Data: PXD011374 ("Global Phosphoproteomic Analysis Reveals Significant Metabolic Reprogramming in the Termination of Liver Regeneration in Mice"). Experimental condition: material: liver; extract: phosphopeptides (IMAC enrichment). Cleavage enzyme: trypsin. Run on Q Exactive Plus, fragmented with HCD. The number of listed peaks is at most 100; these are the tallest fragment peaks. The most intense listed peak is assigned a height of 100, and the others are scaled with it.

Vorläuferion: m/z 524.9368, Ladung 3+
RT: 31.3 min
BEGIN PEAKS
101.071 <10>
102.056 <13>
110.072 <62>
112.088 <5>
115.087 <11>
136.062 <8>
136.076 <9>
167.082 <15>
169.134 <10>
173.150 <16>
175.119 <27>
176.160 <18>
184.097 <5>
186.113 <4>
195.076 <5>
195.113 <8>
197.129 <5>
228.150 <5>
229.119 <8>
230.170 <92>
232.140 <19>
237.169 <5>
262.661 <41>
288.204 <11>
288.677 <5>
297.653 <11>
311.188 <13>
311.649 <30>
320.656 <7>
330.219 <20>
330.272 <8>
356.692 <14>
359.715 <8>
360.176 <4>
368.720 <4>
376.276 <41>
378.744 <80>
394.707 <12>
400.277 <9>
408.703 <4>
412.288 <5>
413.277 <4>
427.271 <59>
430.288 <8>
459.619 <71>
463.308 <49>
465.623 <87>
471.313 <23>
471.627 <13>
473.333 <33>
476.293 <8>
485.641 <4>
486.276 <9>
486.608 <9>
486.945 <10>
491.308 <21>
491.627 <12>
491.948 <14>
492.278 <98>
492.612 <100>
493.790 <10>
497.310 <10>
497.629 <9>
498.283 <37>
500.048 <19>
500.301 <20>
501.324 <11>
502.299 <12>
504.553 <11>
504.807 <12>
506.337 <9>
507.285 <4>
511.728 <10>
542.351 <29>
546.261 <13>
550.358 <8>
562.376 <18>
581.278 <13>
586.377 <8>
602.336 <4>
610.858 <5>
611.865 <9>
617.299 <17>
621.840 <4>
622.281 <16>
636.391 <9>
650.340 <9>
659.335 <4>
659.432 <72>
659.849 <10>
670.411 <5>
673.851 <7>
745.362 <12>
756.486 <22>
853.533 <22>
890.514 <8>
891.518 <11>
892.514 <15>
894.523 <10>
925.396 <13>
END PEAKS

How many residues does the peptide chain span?
It contains 9 residues.

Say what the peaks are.
y1 +K[+229.1629] (376.276) | y2 +S (463.308) | y3 +V (562.376) | y4 +P (659.432) | y4^2 (330.219) | y5 +P (756.486) | y5^2 (378.744) | y6 +P (853.533) | y6^2 (427.271) | b2-H3PO4^2 (228.150) | b3-H3PO4^2 (311.649) | b4-H3PO4^2 (360.176) | b5-H3PO4^2 (408.703) | precursor-H3PO4^3 (492.278) | imm. R-NH3 (112.088) | intact tag (230.170) | precursor-H3PO4^3 13C (492.612)

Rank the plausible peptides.
1. [+229.1629]-S[+79.9663]RS[+79.9663]PPPVSK[+229.1629] (0.99)

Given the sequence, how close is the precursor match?
We calculate m/z 524.9366, so the error is +0.4 ppm.

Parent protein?
Serine/arginine-rich splicing factor 2 (Srsf2, Q62093), residues 189 to 197.